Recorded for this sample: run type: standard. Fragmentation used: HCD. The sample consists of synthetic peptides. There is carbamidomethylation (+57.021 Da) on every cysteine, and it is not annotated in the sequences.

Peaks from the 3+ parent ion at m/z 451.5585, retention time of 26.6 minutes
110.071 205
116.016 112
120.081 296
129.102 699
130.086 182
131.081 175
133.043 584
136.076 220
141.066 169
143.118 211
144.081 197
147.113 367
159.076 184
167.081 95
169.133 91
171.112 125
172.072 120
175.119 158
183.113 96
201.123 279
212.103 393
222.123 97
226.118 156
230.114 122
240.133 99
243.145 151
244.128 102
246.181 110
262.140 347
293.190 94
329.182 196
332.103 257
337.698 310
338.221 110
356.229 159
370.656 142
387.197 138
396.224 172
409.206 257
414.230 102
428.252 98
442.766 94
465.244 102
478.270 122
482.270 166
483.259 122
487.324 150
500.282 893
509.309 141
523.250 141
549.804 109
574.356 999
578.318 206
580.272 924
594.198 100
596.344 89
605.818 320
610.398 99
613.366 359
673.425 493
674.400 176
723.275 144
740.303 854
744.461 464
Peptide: NKLSGLCGNFDK [confident]
Modifications: only the fixed ones | Chemical formula: C57H93N17O19S | Error: -1.3 ppm | Explained intensity: 49% | Bond coverage: 9 of 11 | Stretches of unproven order: N1-K2, S4-G5
Peak annotations: [(120.081, "Imm-F"), (129.102, "y1-H2O"), (130.086, "y1-NH3"), (133.043, "Imm-C(cam)"), (147.113, "y1"), (226.118, "b2-NH3"), (243.145, "b2"), (244.128, "y2-H2O"), (262.140, "y2"), (332.103, "internal CGN"), (338.221, "b3-H2O"), (356.229, "b3"), (370.656, "y6++"), (409.206, "y3"), (482.270, "b5-H2O"), (483.259, "b5-NH3"), (500.282, "b5"), (523.250, "y4"), (580.272, "y5"), (596.344, "b6-NH3"), (613.366, "b6"), (723.275, "y6-NH3"), (740.303, "y6")]